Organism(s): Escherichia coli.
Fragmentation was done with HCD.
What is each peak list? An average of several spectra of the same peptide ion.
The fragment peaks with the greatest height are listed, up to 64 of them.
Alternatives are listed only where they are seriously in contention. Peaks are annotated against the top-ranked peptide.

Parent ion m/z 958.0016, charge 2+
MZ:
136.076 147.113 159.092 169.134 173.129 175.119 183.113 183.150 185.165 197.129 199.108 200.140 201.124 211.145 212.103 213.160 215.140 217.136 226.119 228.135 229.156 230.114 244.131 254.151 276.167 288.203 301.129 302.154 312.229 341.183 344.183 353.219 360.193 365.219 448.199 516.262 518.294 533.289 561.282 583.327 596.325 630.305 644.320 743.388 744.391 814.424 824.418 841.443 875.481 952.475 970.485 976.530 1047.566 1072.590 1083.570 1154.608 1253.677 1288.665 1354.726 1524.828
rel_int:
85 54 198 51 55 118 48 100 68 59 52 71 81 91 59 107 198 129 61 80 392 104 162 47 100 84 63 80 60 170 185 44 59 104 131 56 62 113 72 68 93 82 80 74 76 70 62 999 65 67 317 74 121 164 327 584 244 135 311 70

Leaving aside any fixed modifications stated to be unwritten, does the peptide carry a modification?
No, none to report.

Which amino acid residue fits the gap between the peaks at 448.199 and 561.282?
Peak-to-peak difference 113.083; matches leucine or isoleucine (L/I), residue mass 113.084.

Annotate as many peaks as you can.
* 841.443 = y(7)
* 1154.608 = y(10)
* 1083.570 = y(9)
* 970.485 = y(8)
* 1354.726 = y(12)
* 1253.677 = y(11)
* 215.140 = int. LT
* 159.092 = Imm-W
* 344.183 = int. LET
* 448.199 = b(4)
* 175.119 = y(1)
* 533.289 = y(9)-18^2+
* 276.167 = y(2)
* 630.305 = y(5)-17
* 201.124 = int. TV
* 644.320 = b(6)-18
* 744.391 = y(6)
* 743.388 = b(7)-18
* 561.282 = b(5)
* 1524.828 = y(14)
* 814.424 = b(8)-18
* 952.475 = y(8)-18
* 301.129 = int. GWG
* 824.418 = y(7)-17
* 518.294 = y(4)
* 197.129 = int. LT-18
* 173.129 = int. TV-28
* 183.113 = int. TV-18

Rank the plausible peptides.
FGWGLTVAIEPPELETR, probability 99%

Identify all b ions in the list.
b4 and b5.

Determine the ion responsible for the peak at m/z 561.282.
That peak, m/z 561.282, is b(5): the first 5 residues (FGWGL), charge 1+.

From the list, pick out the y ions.
y1, y2, y4, y6, y7, y8, y9, y10, y11, y12 and y14.